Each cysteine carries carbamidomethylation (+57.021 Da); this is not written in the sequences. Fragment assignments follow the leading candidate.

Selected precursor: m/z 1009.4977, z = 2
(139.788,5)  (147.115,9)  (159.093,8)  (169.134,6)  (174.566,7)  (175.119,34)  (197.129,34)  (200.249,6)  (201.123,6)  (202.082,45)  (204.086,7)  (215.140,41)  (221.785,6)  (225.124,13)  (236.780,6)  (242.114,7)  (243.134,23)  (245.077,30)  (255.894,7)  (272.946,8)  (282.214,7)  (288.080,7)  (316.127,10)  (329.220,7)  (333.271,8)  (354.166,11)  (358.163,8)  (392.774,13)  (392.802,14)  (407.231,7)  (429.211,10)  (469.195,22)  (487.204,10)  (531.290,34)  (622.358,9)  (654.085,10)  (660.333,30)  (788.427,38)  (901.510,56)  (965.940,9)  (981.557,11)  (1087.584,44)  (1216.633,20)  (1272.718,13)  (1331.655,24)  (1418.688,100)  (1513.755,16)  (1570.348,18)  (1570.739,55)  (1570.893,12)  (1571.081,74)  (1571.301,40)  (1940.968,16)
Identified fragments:
y1: 175.119
y4: 531.290
y5: 660.333
y6: 788.427
y7: 901.510
y8: 1087.584
y9: 1216.633
y10: 1331.655
y11: 1418.688
b2: 243.134
b4: 487.204
y12-H2O: 1513.755
b2-H2O: 225.124
b3-H2O: 354.166
b4-H2O: 469.195
a2: 215.140
int(LS): 201.123
int(ED): 245.077
int(EW): 316.127
int(LED): 358.163
int(EWL): 429.211
Imm-W: 159.093
Leading candidate: ELEDLSDEWLKENLER
Certainty: 90%
Mods: none
Monoisotopic mass: 2016.9640 Da
Mass error: +8.3 ppm
Intensity explained: 55%
Cleavages seen: 11 of 15
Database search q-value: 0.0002
Measured neutral mass: 2016.981 Da
Order not shown by the fragments: E1-L2, E3-D4, N13-E15

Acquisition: Organism: Schistosoma mansoni. Sample details: material: esophageal fragment; time: adult, 45 days after mouse infection. Digestion was done with trypsin.